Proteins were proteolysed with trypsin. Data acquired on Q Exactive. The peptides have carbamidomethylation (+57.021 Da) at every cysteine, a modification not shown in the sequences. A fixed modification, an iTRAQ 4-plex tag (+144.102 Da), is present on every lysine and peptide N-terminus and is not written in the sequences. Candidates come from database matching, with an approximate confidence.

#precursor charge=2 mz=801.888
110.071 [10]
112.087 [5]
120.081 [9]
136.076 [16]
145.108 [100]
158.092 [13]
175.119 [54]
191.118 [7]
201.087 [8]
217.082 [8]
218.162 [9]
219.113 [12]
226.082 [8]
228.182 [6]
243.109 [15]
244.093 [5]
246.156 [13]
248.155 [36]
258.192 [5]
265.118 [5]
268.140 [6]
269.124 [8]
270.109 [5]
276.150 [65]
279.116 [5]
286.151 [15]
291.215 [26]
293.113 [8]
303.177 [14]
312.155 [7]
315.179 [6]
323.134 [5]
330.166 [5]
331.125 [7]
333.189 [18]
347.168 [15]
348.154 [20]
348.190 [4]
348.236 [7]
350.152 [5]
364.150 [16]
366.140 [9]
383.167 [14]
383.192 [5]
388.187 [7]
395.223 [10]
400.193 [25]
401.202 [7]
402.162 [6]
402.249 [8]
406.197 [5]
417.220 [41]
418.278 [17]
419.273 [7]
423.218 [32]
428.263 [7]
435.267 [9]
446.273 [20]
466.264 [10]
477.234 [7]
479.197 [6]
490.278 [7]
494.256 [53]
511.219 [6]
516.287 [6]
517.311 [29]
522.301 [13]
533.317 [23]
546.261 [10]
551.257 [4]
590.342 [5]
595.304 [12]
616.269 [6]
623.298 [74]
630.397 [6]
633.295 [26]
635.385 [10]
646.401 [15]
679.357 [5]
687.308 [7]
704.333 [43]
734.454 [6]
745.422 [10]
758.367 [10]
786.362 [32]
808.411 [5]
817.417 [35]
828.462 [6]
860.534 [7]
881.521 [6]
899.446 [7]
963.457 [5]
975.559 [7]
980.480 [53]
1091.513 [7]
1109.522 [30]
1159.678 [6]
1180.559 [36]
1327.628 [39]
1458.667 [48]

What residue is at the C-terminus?
Residue: arginine (R).

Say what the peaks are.
imm(R-NH3) 112.087 | imm(F) 120.081 | imm(Y) 136.076 | cleaved tag 145.108 | y1-NH3 158.092 | y1 175.119 | internal FA-CO 191.118 | internal AE 201.087 | internal SE 217.082 | internal FA 219.113 | internal EN-H2O 226.082 | internal NQ 243.109 | internal EN 244.093 | a1 248.155 | internal EY-CO 265.118 | b1 276.150 | y2-NH3 286.151 | internal EY 293.113 | y2 303.177 | internal SEN 331.125 | internal FAE 348.154 | internal YLA 348.190 | internal AEY 364.150 | internal EYL-H2O 388.187 | a2 395.223 | y3-NH3 400.193 | internal LASE 401.202 | internal ASEN 402.162 | internal EYL 406.197 | y3 417.220 | b2 423.218 | a3 466.264 | internal AEYL 477.234 | b3 494.256 | internal FAEY 511.219 | y4 546.261 | a4 595.304 | y5-NH3 616.269 | b4 623.298 | y5 633.295 | y6-NH3 687.308 | y6 704.333 | a5 758.367 | b5 786.362 | y7 817.417 | b6 899.446 | y8-NH3 963.457 | y8 980.480 | y9-H2O 1091.513 | y9 1109.522 | y10 1180.559 | y11 1327.628

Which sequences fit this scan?
MFAEYLASENQR
Certainty: 0.99

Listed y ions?
y1, y2, y3, y4, y5, y6, y7, y8, y9, y10 and y11.

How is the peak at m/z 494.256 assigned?
m/z 494.256 is b3: the first 3 residues (MFA), charge 1+.

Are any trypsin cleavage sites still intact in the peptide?
Missed sites: 0.